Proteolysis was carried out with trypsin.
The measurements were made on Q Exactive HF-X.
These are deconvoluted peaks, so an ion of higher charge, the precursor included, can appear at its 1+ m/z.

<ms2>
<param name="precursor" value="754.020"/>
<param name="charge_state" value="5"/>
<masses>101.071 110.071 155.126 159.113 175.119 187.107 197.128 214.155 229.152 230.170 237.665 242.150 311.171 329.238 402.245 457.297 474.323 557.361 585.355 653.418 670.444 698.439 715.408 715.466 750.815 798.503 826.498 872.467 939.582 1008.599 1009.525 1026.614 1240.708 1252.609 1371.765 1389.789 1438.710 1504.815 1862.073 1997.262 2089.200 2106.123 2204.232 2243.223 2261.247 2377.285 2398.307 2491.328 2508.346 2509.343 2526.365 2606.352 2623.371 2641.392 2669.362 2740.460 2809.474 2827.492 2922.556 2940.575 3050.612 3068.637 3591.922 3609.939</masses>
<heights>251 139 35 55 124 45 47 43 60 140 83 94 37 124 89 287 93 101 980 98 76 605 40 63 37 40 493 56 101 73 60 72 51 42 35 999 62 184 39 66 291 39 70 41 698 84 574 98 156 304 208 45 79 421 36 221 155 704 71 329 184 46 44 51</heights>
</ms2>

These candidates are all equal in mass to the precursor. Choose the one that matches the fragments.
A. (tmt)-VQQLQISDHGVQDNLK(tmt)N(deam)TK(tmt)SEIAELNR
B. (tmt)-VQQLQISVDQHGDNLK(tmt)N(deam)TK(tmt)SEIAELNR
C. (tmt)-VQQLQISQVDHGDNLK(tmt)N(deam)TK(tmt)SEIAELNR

The peptide is (tmt)-VQQLQISVDQHGDNLK(tmt)N(deam)TK(tmt)SEIAELNR (B). b and y ion matches: 21 for A, 25 for B and 23 for C.

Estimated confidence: 99%
Fragment annotation:
| m/z | ion |
|---|---|
| 1389.789 | y10+ |
| 585.355 | b3+ |
| 2827.492 | y21+ |
| 2261.247 | y16+ |
| 698.439 | b4+ |
| 2398.307 | y17+ |
| 826.498 | b5+ |
| 2641.392 | y19+ |
| 2940.575 | y22+ |
| 2509.343 | y18-NH3+ |
| 2089.200 | y14+ |
| 457.297 | b2+ |
| 101.071 | Imm-Q |
| 2740.460 | y20+ |
| 2526.365 | y18+ |
| 1504.815 | y11+ |
| 3050.612 | y23-H2O+ |
| 2508.346 | y18-H2O+ |
| 2809.474 | y21-H2O+ |
| 230.170 | intact tag |
| 110.071 | Imm-H |
| 175.119 | y1+ |
| 329.238 | b1+ |
| 939.582 | b6+ |
| 557.361 | a3+ |
| 242.150 | int(QL) |
| 402.245 | y3+ |
| 2377.285 | b17+ |
| 2623.371 | y19-H2O+ |
| 670.444 | a4+ |
| 1008.599 | b7-H2O+ |
| 1026.614 | b7+ |
| 2922.556 | y22-H2O+ |
| 2204.232 | y15+ |
| 159.113 | int(SV-CO) |
| 1240.708 | b9+ |
| 3068.637 | y23+ |
| 187.107 | int(SV) |
| 214.155 | int(QL-CO) |
| 2243.223 | y16-H2O+ |
| 715.408 | y6+ |
| 798.503 | a5+ |
| 1862.073 | y12+ |